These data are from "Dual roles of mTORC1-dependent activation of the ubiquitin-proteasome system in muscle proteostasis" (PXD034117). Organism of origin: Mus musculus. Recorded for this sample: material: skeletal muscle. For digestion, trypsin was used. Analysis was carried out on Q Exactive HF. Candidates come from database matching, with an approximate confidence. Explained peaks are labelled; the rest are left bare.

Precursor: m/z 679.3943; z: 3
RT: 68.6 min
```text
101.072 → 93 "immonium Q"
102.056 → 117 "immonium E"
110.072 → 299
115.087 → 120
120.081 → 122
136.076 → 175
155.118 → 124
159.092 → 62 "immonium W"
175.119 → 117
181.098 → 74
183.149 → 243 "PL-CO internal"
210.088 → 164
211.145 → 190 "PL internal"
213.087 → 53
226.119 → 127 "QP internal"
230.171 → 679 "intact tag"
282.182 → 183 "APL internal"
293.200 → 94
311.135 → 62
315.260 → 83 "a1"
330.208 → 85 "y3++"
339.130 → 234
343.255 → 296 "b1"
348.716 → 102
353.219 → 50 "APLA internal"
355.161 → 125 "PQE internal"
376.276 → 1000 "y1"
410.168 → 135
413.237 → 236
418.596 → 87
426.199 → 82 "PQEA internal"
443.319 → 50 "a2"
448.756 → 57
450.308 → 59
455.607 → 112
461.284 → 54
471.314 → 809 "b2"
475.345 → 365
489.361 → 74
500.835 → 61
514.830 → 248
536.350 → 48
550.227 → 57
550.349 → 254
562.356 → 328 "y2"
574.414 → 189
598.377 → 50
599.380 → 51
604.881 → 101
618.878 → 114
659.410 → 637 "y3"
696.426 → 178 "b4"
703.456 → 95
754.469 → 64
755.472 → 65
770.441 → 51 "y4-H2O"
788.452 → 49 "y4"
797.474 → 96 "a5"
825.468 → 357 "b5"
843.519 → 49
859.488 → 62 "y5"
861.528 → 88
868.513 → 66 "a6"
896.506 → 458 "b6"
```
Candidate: [TMT6plex]-LQPQEAPLAAEPWK[TMT6plex]
Estimated confidence: 99%
Other possibilities: none
Modified residues: a TMT 6/10/11-plex tag on the N-terminus and a TMT 6/10/11-plex tag on K14 | Monoisotopic mass: 2035.1508 Da | Backbone bonds with an ion: 10 of 13 | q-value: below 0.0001 | Protein match: NF-kappa-B inhibitor alpha (Nfkbia, Q9Z1E3) | Precursor neutral mass: 2035.161 Da